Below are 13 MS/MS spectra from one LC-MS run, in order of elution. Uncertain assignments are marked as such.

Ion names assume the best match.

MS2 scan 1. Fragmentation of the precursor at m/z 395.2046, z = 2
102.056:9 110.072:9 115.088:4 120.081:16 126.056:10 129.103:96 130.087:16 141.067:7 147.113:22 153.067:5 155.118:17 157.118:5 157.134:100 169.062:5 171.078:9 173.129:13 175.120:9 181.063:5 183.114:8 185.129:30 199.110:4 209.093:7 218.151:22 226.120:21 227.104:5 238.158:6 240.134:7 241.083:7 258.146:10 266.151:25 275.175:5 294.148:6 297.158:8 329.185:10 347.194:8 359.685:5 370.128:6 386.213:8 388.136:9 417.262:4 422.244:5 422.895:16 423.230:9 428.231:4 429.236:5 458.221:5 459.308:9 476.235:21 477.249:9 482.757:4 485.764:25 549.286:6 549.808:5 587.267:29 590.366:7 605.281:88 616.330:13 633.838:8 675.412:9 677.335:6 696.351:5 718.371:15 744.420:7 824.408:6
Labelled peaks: 147.113 (y1 +K), 218.151 (y2 +A), 347.194 (y3 +E), 476.235 (y4 +E), 605.281 (y5 +E), 718.371 (y6 +L), 359.685 (y6 2+), 185.129 (b2 +AL), 129.103 (y1-H2O), 130.087 (y1-NH3), 329.185 (y3-H2O), 587.267 (y5-H2O), 157.134 (a2), 370.128 (int(EEE-H2O)), 388.136 (int(EEE)), 102.056 (Imm-E)
Possible sequences:
* ALEEEAK	98%

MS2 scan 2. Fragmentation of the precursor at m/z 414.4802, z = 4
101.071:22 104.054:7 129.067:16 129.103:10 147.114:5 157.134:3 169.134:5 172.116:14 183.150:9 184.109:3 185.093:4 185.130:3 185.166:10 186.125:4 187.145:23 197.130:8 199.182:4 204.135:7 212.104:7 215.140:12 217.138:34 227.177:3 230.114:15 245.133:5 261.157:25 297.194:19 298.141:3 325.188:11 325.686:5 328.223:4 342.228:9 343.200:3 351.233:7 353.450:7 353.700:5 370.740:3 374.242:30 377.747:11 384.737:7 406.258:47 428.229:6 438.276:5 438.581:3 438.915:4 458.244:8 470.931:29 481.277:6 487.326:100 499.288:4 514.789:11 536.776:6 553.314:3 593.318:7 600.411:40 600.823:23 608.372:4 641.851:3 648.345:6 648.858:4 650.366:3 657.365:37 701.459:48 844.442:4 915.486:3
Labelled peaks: 147.114 (y1 +K), 600.823 (y10 2+), 657.365 (y11 2+ +L), 438.581 (y11 3+), 470.931 (y12 3+ +P), 353.450 (y12 4+), 245.133 (b2 +MI), 129.103 (y1-H2O), 648.858 (y11-NH3 2+), 217.138 (a2), 104.054 (Imm-M), 353.700 (y12 4+ iso1), 438.915 (y11 3+ iso1)
Possible sequences:
* MIPLARPDITDREK	90%
Further peaks fit a co-eluting peptide: GATILLGGK [z=2] - 129.067 (b2), 204.135 (y2), 230.114 (b3), 261.157 (y3), 343.200 (b4), 374.242 (y4), 487.326 (y5), 600.411 (y6), 701.459 (y7)

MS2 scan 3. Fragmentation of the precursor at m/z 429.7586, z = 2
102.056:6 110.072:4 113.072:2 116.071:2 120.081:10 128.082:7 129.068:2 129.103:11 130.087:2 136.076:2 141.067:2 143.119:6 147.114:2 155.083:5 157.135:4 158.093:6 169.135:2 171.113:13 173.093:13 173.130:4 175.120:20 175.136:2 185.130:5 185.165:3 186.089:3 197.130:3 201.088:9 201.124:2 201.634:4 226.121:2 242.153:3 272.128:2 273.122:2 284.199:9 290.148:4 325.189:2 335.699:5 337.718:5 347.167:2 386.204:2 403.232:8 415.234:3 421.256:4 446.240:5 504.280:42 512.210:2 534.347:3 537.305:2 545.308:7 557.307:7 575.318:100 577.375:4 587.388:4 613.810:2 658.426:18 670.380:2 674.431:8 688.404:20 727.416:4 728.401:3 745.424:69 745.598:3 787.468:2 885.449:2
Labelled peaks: 175.120 (y1 +R), 290.148 (y2 +D), 403.232 (y3 +L), 504.280 (y4 +T), 575.318 (y5 +A), 688.404 (y6 +I), 745.424 (y7 +G), 171.113 (b2 +LG), 284.199 (b3 +I), 158.093 (y1-NH3), 273.122 (y2-NH3), 386.204 (y3-NH3), 557.307 (y5-H2O), 335.699 (y6-H2O 2+), 727.416 (y7-H2O), 728.401 (y7-NH3), 143.119 (a2), 155.083 (int(AT-H2O)), 157.135 (int(IA-CO)), 173.093 (int(AT)), 185.130 (int(IA)), 242.153 (int(GIA))
Possible sequences:
* LGIATLDR	98%

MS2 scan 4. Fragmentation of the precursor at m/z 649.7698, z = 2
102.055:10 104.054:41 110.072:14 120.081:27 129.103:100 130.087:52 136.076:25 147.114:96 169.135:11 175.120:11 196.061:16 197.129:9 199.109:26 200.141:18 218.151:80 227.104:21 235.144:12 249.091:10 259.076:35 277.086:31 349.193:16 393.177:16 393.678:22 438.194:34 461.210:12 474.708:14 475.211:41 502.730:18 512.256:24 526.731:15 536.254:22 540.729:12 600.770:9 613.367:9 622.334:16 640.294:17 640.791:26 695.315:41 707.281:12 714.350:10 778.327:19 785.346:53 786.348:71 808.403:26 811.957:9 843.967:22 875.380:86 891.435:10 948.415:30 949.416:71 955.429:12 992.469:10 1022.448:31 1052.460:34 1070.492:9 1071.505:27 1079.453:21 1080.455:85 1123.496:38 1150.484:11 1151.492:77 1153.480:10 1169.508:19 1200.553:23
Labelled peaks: -
Possible sequences: not identified

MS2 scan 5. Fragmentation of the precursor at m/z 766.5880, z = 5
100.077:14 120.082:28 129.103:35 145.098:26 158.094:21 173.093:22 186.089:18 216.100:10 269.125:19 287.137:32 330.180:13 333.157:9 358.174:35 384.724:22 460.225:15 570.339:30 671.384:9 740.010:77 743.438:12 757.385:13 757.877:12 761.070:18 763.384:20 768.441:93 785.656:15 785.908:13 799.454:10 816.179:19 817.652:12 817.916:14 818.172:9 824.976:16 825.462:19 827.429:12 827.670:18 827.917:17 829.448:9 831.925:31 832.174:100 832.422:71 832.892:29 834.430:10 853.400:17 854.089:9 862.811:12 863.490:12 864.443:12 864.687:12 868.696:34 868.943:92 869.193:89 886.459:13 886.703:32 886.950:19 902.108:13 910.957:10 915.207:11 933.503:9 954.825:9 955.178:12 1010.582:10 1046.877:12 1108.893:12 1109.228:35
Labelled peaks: 570.339 (y5), 671.384 (y6 +T), 768.441 (y7 +P), 384.724 (y7 2+), 743.438 (y14 2+), 824.976 (y15 2+ +Y), 1046.877 (y27 3+), 1108.893 (y29 3+ +GE), 173.093 (b2 +AT), 287.137 (b3 +N), 358.174 (b4 +A), 158.094 (y1-NH3), 269.125 (b3-H2O), 145.098 (a2), 330.180 (a4), 333.157 (int(NAF)), 120.082 (Imm-F), 1109.228 (y29 3+ iso1)
Possible sequences:
* ATNAFGENYM(ox)ETHNDVLEKYGKYGLAKPTPANLR	90%

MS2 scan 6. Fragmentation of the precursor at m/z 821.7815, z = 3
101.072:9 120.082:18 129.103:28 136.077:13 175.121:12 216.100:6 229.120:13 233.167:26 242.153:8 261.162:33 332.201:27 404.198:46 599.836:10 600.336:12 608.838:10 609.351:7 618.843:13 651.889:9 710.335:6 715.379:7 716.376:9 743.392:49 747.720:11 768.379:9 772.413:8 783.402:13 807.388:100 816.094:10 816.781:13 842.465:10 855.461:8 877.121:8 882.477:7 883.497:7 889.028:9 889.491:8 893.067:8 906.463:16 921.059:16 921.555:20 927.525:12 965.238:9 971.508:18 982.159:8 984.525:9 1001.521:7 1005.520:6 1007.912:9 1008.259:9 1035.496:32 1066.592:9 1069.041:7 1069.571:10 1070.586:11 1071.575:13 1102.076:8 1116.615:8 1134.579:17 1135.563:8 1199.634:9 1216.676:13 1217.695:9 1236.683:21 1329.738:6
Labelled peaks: 175.121 (y1 +R), 710.335 (y6), 807.388 (y7 +P), 404.198 (y7 2+), 906.463 (y8 +V), 1035.496 (y9 +E), 1134.579 (y10 +V), 1102.076 (y21 2+), 261.162 (b2 +IF), 332.201 (b3 +A), 1216.676 (b12), 608.838 (b12 2+), 1329.738 (b13 +L), 971.508 (b19 2+), 743.392 (y7-CH4SO), 1001.521 (y19-NH3 2+), 927.525 (b9-NH3), 1199.634 (b12-NH3), 599.836 (b12-H2O 2+), 600.336 (b12-NH3 2+), 233.167 (a2), 816.094 (parent-NH3 3+), 216.100 (int(NT)), 229.120 (int(VE)), 120.082 (Imm-F)
Possible sequences:
* IFALTGKVNNTGLVEVPMGM(ox)SLR	45%
* IFALTGKVNNTGLVEVPM(ox)GMSLR	45%

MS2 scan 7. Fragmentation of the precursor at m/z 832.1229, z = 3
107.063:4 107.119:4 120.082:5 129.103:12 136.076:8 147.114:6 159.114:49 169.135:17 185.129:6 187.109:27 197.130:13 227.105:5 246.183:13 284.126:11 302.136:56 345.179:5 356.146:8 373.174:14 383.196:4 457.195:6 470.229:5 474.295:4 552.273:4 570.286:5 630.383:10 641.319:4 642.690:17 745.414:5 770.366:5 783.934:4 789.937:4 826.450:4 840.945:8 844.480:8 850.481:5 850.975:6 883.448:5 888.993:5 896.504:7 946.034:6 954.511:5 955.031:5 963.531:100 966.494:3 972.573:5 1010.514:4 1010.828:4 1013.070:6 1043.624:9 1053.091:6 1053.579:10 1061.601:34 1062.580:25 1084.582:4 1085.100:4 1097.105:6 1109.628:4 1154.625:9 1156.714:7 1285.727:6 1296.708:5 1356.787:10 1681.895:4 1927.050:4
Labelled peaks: -
Possible sequences: none found

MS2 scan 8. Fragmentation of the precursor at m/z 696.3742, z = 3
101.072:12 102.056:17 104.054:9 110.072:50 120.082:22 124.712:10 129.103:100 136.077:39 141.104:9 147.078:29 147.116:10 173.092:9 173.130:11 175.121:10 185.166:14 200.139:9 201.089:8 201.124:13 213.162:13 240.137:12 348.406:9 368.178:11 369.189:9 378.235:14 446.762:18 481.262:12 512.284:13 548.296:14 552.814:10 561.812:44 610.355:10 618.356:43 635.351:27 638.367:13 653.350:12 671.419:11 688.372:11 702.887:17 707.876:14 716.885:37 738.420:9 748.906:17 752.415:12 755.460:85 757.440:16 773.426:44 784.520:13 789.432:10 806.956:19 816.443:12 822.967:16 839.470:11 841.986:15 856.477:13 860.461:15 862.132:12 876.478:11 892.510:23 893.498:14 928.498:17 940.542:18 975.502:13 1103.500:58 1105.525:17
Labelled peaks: -
Possible sequences: none found

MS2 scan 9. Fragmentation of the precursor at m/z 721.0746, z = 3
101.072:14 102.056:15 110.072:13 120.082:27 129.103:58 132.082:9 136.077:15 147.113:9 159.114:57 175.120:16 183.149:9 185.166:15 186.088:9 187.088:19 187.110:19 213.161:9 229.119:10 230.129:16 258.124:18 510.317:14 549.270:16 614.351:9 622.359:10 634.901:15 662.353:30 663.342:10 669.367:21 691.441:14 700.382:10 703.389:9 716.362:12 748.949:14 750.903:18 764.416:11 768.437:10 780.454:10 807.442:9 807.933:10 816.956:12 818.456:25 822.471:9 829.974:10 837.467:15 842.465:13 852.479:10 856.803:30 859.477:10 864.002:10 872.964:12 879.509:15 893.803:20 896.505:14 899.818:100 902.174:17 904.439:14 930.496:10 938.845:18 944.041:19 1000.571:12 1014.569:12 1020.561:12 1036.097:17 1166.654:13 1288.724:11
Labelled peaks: -
Possible sequences: none found

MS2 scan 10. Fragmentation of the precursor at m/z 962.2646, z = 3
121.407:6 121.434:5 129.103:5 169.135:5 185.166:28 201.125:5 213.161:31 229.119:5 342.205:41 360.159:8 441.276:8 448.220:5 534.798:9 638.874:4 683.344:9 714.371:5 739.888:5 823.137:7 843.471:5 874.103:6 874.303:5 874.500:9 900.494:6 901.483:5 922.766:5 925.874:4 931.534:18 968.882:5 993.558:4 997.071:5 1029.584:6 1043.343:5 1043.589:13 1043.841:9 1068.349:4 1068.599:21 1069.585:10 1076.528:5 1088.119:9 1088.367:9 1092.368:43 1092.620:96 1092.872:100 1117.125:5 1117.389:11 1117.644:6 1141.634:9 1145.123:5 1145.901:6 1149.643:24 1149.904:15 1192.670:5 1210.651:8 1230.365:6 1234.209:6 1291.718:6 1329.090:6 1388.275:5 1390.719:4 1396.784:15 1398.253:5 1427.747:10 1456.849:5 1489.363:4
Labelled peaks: -
Possible sequences: no reliable match

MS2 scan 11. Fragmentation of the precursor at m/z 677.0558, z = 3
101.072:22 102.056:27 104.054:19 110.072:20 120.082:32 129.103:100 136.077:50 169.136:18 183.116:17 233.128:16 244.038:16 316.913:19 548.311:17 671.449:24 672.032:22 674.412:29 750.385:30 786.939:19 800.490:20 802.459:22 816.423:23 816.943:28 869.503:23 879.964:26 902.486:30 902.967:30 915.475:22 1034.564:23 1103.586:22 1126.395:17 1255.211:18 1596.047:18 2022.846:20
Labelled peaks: -
Possible sequences: no confident match

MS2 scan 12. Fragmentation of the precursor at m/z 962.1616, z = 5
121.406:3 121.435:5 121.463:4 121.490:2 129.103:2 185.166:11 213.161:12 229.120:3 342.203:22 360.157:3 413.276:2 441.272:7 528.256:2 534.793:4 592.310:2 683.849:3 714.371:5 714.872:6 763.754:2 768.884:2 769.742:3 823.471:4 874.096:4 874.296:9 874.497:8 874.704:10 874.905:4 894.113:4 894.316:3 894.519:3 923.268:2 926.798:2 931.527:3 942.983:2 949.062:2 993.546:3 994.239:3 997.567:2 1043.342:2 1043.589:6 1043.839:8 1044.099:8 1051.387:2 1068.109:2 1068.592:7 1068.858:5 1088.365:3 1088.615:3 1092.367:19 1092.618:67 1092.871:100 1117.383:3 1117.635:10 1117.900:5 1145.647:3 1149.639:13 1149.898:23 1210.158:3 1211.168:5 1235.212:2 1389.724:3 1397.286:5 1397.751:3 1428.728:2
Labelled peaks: -
Possible sequences: unassigned

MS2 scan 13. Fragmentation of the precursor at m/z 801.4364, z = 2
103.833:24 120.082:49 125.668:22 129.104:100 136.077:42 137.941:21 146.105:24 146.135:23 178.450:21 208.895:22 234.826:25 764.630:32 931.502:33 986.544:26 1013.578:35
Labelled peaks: 931.502 (y7)
Possible sequences:
* KNQVGSGDRSERIR	60%
* anything else	40%

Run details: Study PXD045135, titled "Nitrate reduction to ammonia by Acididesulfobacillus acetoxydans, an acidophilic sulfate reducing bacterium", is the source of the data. The origin of the sample is Acididesulfobacillus acetoxydans. Experimental condition: strain: DSM 29876; material: cells; medium: anoxic basal medium with glycerol and yeast extract; time: mid-exponential phase; treatment: sulfate as electron acceptor (20 mM sulfate). Digestion protease: trypsin. Which instrument and fragmentation? Orbitrap Exploris 480 and HCD.